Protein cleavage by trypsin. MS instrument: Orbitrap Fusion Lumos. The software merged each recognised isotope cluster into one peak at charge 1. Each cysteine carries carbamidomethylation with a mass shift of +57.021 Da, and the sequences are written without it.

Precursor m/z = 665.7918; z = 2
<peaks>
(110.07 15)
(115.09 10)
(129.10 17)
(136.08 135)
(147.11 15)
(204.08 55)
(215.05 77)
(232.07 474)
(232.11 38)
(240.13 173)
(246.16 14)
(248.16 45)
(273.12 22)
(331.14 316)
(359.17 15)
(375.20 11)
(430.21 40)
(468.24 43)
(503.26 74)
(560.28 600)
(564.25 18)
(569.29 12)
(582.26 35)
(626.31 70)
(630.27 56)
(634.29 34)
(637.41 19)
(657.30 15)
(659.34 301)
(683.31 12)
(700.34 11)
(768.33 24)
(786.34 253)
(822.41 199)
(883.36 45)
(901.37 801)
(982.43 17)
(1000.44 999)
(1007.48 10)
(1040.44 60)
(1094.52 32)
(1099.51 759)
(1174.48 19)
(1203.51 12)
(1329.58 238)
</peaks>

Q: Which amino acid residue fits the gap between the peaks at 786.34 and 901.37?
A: Here the gap is 115.03, a match for aspartate (D) with its residue mass of 115.03.

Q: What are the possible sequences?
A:
1. ACVVDCGTGYTK - confident

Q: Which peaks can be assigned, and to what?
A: 129.10 y1-H2O; 136.08 Imm-Y; 147.11 y1; 204.08 a2; 232.07 b2; 248.16 y2; 331.14 b3; 359.17 int. CVV; 430.21 b4; 468.24 y4; 569.29 y5; 626.31 y6; 630.27 y11²⁺; 768.33 y7-H2O; 786.34 y7; 883.36 y8-H2O; 901.37 y8; 982.43 y9-H2O; 1000.44 y9; 1099.51 y10

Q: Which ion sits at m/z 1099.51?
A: m/z 1099.51 is labelled y10, which refers to the last 10 residues (VVDCGTGYTK), charge 1+.

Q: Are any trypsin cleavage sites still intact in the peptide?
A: There are none.

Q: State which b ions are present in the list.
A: b2, b3 and b4.